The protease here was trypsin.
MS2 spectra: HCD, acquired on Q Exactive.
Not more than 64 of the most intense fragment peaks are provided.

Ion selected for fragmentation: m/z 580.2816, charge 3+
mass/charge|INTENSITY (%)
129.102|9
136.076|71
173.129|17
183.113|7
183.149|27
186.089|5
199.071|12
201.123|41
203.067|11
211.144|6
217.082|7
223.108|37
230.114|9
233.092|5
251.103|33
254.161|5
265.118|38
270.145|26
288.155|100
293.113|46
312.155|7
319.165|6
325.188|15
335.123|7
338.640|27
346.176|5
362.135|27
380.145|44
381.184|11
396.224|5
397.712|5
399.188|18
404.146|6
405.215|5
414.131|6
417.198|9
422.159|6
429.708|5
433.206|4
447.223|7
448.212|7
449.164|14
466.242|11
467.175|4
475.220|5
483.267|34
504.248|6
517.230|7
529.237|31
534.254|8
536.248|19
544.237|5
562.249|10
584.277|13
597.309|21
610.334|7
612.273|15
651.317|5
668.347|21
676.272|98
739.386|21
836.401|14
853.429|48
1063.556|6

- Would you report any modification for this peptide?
  Yes, it has oxidation on M6.

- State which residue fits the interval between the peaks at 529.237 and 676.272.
  The residue matching the gap of 147.035 is methionine (M) with oxidation, residue mass 147.035.

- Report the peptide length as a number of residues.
  The peptide has 16 residues.

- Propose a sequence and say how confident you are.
  1. RGEEGM[+15.9949]PLNAANPRPN, probability 99%

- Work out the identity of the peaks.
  {"y2": 230.114, "b5 2+": 265.118, "internal PLN": 325.188, "b6 2+": 338.640, "internal PLNA": 396.224, "y4-NH3": 466.242, "y4": 483.267, "b5": 529.237, "b10 2+": 536.248, "y5": 597.309, "b6-CH4SO": 612.273, "y6-NH3": 651.317, "y6": 668.347, "b6": 676.272, "y7": 739.386, "y8-NH3": 836.401, "y8": 853.429, "y10": 1063.556}

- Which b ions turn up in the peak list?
  b5, b6 and b10.

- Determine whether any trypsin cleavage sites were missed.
  1 altogether: after R1.

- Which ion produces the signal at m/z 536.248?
  The identity of the m/z 536.248 peak is b10 2+: the first 10 residues (RGEEGMPLNA), charge 2+.